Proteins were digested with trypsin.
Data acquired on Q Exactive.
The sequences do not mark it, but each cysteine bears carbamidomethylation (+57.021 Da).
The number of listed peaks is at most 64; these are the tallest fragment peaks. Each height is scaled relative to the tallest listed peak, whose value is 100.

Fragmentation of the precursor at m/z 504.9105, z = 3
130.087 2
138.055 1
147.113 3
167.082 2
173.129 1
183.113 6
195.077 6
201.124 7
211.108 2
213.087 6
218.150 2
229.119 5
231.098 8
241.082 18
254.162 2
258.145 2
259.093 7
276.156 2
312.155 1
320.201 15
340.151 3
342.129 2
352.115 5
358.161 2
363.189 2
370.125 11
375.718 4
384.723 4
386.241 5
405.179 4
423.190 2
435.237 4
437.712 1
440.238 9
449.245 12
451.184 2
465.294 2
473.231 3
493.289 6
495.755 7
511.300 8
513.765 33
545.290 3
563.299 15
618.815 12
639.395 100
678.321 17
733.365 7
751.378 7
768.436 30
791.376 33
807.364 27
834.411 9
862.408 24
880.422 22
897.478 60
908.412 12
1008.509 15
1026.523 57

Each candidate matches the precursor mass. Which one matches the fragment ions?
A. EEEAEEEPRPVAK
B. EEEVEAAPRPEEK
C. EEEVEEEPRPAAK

It's C: EEEVEEEPRPAAK.

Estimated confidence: 99%
Ion assignments: y6 at 639.395, y8 at 897.478, y9 at 1026.523, y9^2 at 513.765, y7 at 768.436, b2-H2O at 241.082, y10^2 at 563.299, y6^2 at 320.201, y9-H2O at 1008.509, y8^2 at 449.245, y11-H2O^2 at 618.815, b3-H2O at 370.125, y8-H2O^2 at 440.238, a2 at 231.098, y2-NH3 at 201.124, b2 at 259.093, int PRPAA at 493.289, y4 at 386.241, int EV at 229.119, y7^2 at 384.723, y7-H2O^2 at 375.718, int EEV-H2O at 340.151, y1 at 147.113, int EEV at 358.161, y1-NH3 at 130.087, int EV-H2O at 211.108, int PR at 254.162, y2 at 218.150